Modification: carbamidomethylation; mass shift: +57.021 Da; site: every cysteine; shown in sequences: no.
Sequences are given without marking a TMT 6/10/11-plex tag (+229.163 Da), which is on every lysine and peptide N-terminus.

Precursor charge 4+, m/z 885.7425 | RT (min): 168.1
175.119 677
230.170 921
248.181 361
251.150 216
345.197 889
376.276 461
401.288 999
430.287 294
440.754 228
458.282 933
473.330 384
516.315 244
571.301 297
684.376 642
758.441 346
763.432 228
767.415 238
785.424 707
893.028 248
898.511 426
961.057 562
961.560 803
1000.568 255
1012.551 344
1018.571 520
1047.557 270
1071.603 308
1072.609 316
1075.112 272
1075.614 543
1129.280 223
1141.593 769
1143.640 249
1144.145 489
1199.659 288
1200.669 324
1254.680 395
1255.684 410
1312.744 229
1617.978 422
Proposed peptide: DLPETLNELHLDHNKIQAIELEDLLR (confident)
Modifications: only the fixed ones; Theoretical neutral mass: 3538.9401 Da; Explained intensity: 82%; Backbone bonds with an ion: 19 of 25; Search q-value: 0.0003; Protein match: Biglycan (BGN, P21810); Residues the ladder does not order: P3-E4, H13-K15, I19-E20, L21-E22
Marked peaks: y3 = 401.288 | b2 = 458.282 | cleaved tag = 230.170 | b1 = 345.197 | y14++ isotope = 961.560 | b8 = 1141.593 | b5 = 785.424 | y1 = 175.119 | b4 = 684.376 | y14++ = 961.057 | y16++ isotope = 1075.614 | y15++ = 1018.571 | y17++ isotope = 1144.145 | b6 = 898.511 | b9 isotope = 1255.684 | b9 = 1254.680 | y6 = 758.441 | b7 = 1012.551 | y10 isotope = 1200.669 | y9 isotope = 1072.609 | y9 = 1071.603 | a2 = 430.287 | y10 = 1199.659 | y16++ = 1075.112 | y8 = 1000.568 | y17++ = 1143.640 | y4 = 516.315 | b5-H2O = 767.415 | y11 = 1312.744 | int(LH) = 251.150

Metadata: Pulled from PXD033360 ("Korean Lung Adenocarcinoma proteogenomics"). The sample material stems from Homo sapiens. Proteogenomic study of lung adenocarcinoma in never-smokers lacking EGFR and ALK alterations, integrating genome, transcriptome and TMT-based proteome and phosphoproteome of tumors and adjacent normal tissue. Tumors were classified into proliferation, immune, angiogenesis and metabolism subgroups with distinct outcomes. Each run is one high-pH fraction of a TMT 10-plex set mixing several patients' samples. Peptides were produced with trypsin as the protease. Which instrument and fragmentation? Q Exactive and HCD.